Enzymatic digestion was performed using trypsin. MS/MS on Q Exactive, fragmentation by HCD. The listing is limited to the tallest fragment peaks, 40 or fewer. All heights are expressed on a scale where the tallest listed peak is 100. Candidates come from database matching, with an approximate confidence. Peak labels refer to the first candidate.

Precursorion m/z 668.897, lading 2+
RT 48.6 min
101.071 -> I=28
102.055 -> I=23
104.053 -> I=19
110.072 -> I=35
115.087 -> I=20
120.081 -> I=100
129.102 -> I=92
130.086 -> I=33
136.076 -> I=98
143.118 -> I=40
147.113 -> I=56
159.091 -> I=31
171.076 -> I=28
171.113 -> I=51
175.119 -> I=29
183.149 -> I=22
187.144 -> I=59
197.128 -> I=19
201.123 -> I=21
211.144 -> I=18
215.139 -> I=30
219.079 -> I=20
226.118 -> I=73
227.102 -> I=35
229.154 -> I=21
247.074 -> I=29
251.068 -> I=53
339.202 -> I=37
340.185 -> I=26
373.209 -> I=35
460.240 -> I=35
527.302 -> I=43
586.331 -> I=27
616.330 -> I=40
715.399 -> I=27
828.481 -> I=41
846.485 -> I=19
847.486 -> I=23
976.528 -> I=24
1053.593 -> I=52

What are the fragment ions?
y1 +K 147.11
y3 +PE 373.21
y4 +S 460.24
y6 +GV 616.33
y7 +V 715.40
y8 +L 828.48
y10 +PQ 1053.59
y10^2 527.30
b2 +GL 171.11
y1-H2O 129.10
y1-NH3 130.09
a2 143.12
internal LPQ 339.20
Imm-Q 101.07
Imm-E 102.06

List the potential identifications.
GLLPQLVGVSPEK
Probability correct: 99%

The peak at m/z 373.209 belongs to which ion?
What appears at m/z 373.209 is y3, namely the last 3 residues (PEK), charge 1+.